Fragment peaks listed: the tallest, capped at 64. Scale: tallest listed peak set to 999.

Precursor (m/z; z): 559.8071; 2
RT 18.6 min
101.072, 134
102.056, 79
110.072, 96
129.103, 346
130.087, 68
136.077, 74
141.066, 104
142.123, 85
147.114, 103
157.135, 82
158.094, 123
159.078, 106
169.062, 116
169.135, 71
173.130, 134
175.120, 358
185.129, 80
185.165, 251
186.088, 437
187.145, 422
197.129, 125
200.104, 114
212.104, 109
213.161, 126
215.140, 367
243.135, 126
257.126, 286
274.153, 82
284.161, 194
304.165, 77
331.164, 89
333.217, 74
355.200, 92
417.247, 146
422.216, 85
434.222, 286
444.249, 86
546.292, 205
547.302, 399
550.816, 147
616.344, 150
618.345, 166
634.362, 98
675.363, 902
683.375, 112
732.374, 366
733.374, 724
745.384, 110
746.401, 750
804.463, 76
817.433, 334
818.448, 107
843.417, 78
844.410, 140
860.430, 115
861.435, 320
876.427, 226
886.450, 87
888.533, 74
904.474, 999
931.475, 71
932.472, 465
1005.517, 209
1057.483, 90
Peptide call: LTSAAGALGMAR [almost certain]
Modifications: none | Formula: C46H83N15O15S | Calculated monoisotopic mass: 1117.5914 Da | Precursor mass error: +7.4 ppm | Backbone bonds with an ion: 9 of 11 | Protein match: Acyl-CoA dehydrogenase (DEACI_0560, A0A8S0W842) | Organism: Acididesulfobacillus acetoxydans | Measured neutral mass: 1117.600 Da | Order not shown by the fragments: G9-A11
Assigned peaks:
101.072, 134 n/a
102.056, 79 n/a
110.072, 96 n/a
129.103, 346 n/a
130.087, 68 n/a
136.077, 74 n/a
141.066, 104 int(SA-18)
142.123, 85 n/a
147.114, 103 n/a
157.135, 82 int(AL-28)
158.094, 123 y1-17
159.078, 106 int(SA)
169.062, 116 n/a
169.135, 71 n/a
173.130, 134 n/a
175.120, 358 y1
185.129, 80 int(AL)
185.165, 251 n/a
186.088, 437 n/a
187.145, 422 a2
197.129, 125 b2-18
200.104, 114 int(AAG)
212.104, 109 n/a
213.161, 126 n/a
215.140, 367 b2
243.135, 126 n/a
257.126, 286 n/a
274.153, 82 n/a
284.161, 194 b3-18
304.165, 77 n/a
331.164, 89 int(TSAA)
333.217, 74 n/a
355.200, 92 b4-18
417.247, 146 n/a
422.216, 85 n/a
434.222, 286 y4
444.249, 86 b5
546.292, 205 n/a
547.302, 399 y5
550.816, 147 n/a
616.344, 150 n/a
618.345, 166 y6
634.362, 98 n/a
675.363, 902 y7
683.375, 112 n/a
732.374, 366 n/a
733.374, 724 n/a
745.384, 110 n/a
746.401, 750 y8
804.463, 76 n/a
817.433, 334 y9
818.448, 107 n/a
843.417, 78 n/a
844.410, 140 n/a
860.430, 115 n/a
861.435, 320 n/a
876.427, 226 n/a
886.450, 87 y10-18
888.533, 74 n/a
904.474, 999 y10
931.475, 71 n/a
932.472, 465 n/a
1005.517, 209 y11
1057.483, 90 n/a
Another precursor seems to contribute: ANAQWELER (2+), giving b2 at 186.088 | b3 at 257.126 | y2 at 304.165 | y3 at 417.247 | y4 at 546.292 | y5 at 732.374 | y6 at 860.430

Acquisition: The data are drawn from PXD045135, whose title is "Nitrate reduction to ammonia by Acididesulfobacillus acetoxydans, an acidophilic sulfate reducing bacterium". The material is from Acididesulfobacillus acetoxydans. Conditions of this sample: strain: DSM 29876; material: cells; medium: anoxic basal medium with glycerol and yeast extract; time: mid-exponential phase; treatment: nitrate as electron acceptor (20 mM nitrate). Digestion protease: trypsin. MS instrument: Orbitrap Exploris 480 | fragmentation: HCD.